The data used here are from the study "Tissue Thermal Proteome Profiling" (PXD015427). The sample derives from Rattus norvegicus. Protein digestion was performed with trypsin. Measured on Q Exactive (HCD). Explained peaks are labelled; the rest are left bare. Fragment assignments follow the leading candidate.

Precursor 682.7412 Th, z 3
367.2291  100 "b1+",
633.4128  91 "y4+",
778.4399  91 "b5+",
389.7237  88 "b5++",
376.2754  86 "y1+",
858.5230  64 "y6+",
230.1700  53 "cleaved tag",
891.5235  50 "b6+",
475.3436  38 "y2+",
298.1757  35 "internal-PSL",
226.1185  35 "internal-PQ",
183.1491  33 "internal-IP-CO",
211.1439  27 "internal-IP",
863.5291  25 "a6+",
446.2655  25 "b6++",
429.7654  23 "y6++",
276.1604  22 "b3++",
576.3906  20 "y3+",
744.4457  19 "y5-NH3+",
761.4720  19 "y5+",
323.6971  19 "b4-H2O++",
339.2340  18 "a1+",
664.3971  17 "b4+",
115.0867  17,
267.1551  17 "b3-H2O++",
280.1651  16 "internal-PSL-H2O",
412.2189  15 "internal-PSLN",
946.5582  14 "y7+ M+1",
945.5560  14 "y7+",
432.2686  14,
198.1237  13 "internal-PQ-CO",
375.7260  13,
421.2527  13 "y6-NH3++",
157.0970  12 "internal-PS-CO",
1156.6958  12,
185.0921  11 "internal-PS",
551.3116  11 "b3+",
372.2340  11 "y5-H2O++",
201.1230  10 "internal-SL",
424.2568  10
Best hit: [+229.1629]-HPSLNIPLSPQGTVK[+229.1629] - confident, 99%
Modifications: a TMT 6/10/11-plex tag on the N-terminus and a TMT 6/10/11-plex tag on K15
Elemental formula: C87[13C]8H158N22[15N]2O25
Theoretical neutral mass: 2045.2039 Da
Mass error: -1.0 ppm
Matched intensity: 95%
Backbone bonds with an ion: 12 of 14
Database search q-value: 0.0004
Precursor neutral mass: 2045.202 Da